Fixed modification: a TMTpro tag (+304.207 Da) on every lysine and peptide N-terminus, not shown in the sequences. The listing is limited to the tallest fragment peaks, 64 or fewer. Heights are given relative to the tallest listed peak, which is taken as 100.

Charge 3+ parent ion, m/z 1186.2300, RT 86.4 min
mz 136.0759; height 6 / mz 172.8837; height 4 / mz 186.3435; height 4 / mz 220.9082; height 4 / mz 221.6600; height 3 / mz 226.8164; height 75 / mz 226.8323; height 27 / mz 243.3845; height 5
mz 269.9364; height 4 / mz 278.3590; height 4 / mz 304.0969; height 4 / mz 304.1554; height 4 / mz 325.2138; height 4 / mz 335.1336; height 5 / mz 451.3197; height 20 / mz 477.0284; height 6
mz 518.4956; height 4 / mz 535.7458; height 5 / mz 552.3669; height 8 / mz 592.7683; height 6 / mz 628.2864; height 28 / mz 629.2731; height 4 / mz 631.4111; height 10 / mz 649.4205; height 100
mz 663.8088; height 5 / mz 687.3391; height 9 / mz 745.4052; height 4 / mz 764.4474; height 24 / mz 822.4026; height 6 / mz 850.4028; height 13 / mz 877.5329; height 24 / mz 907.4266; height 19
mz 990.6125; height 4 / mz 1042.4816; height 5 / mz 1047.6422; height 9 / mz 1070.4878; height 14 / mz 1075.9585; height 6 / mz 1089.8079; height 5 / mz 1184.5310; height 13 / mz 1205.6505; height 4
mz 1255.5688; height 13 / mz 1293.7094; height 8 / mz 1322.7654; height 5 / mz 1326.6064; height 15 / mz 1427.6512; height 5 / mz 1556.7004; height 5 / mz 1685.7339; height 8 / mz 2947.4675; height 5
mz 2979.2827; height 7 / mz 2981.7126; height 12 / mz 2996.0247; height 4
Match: GGD(-h2o)GNYGYNAATEEYGNMIDMGILDPTK (very likely, 85%); or something unlisted (long shot, 15%)
Theoretical neutral mass: 3555.6783 Da; Precursor mass error: -2.9 ppm; Matched intensity: 58%; Bond coverage: 18 of 27; Measured neutral mass: 3555.668 Da
Peaks accounted for:
* 136.0759 = imm(Y)
* 304.0969 = internal DMG
* 325.2138 = y3^2
* 335.1336 = internal GNY
* 451.3197 = y1
* 552.3669 = y2
* 631.4111 = y3-18
* 649.4205 = y3
* 687.3391 = b5
* 764.4474 = y4
* 822.4026 = a6
* 850.4028 = b6
* 877.5329 = y5
* 907.4266 = b7
* 990.6125 = y6
* 1047.6422 = y7
* 1070.4878 = b8
* 1184.5310 = b9
* 1255.5688 = b10
* 1293.7094 = y9
* 1326.6064 = b11
* 1427.6512 = b12
* 1556.7004 = b13
* 1685.7339 = b14

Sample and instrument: Proteins were subjected to digestion with trypsin. Instrument used: Orbitrap Fusion Lumos.